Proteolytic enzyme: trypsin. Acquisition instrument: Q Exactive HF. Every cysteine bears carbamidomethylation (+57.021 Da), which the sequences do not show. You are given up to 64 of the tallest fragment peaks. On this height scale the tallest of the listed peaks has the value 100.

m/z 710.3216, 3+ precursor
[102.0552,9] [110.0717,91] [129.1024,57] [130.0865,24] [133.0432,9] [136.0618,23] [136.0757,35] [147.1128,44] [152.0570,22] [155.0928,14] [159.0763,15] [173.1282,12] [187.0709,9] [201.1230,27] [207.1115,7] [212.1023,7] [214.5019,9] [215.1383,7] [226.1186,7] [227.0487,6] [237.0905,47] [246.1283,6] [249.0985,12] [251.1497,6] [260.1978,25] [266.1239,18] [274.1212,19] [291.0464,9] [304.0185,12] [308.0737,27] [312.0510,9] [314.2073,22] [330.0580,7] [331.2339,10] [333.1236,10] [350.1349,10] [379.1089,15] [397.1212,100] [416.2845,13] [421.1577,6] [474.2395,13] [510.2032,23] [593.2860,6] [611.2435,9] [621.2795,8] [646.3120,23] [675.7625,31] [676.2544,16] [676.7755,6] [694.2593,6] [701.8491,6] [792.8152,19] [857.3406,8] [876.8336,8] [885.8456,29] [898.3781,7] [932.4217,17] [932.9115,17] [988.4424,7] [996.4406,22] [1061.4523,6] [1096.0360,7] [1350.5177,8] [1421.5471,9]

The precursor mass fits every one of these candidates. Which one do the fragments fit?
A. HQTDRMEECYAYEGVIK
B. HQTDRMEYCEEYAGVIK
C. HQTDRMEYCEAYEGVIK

Candidate C. Matching the b and y ions to the spectrum gives 13 for A, 13 for B and 15 for C.

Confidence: secure, 99%
Annotation: 147.11 (y1) | 260.20 (y2) | 416.28 (y4) | 932.42 (y15++) | 996.44 (y16++) | 266.12 (b2) | 898.38 (b7) | 1061.45 (b8) | 611.24 (b9++) | 1350.52 (b10) | 675.76 (b10++) | 1421.55 (b11) | 792.82 (b12++) | 857.34 (b13++) | 885.85 (b14++) | 129.10 (y1-H2O) | 130.09 (y1-NH3) | 249.10 (b2-NH3) | 621.28 (b5-NH3) | 876.83 (b14-H2O++) | 350.13 (YEG internal) | 102.06 (immonium E) | 110.07 (immonium H) | 133.04 (immonium C(cam)) | 136.08 (immonium Y)